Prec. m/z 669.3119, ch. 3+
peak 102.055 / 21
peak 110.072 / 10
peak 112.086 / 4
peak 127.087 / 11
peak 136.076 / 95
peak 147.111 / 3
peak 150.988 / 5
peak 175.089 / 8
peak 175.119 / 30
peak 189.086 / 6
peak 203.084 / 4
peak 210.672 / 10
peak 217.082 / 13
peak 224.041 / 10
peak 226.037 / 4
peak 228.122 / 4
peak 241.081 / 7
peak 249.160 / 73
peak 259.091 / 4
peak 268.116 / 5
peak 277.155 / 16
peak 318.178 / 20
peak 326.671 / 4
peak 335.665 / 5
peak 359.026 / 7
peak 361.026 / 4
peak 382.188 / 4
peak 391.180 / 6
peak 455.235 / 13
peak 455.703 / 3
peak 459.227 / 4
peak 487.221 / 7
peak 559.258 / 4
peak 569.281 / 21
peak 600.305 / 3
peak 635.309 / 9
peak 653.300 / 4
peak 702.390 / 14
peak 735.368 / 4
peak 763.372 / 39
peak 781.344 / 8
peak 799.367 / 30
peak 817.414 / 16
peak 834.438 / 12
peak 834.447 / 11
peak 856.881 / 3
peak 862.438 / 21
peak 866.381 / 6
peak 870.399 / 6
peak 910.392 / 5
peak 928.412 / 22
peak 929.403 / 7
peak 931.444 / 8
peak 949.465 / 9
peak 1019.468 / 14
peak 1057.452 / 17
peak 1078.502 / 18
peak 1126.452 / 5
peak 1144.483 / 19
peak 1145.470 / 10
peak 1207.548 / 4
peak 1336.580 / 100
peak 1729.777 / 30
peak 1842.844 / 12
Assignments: Imm-E at 102.055, Imm-H at 110.072, Imm-R-NH3 at 112.086, Imm-Y at 136.076, y1 at 175.119, SE-CO internal at 189.086, SE internal at 217.082, y3++ at 228.122, EE-H2O internal at 241.081, a2 at 249.160, EE internal at 259.091, b2 at 277.155, y2 at 318.178, y5++ at 335.665, b6++ at 382.188, y6-H2O++ at 391.180, y3 at 455.235, y7-H2O++ at 455.703, SRDQ internal at 487.221, y4 at 569.281, b5 at 635.309, y5-NH3 at 653.300, b6 at 763.372, y6-H2O at 781.344, y6 at 799.367, a7 at 834.447, y14-NH3++ at 856.881, b7 at 862.438, y7-H2O at 910.392, y7 at 928.412, b8 at 949.465, y8 at 1057.452, b9 at 1078.502, y9 at 1144.483, b10 at 1207.548, b11 at 1336.580, y14 at 1729.777, y15 at 1842.844
Top candidate: YISRDQVSEEETNHE[+14.0157]R
How sure: 0.90
Close rivals: none found
Mods: methylation on E15
Calculated mass: 2004.9137 Da
Explained intensity: 79%
Backbone bonds with an ion: 13 of 15
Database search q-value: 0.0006
Order taken from the database: S3-D5

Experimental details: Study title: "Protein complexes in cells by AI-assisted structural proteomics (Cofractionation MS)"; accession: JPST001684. The sample under study is from Bacillus subtilis subsp. subtilis str. 168. Conditions of this sample: strain: 168. The protein sample was treated with trypsin for digestion. Instrument | Q Exactive.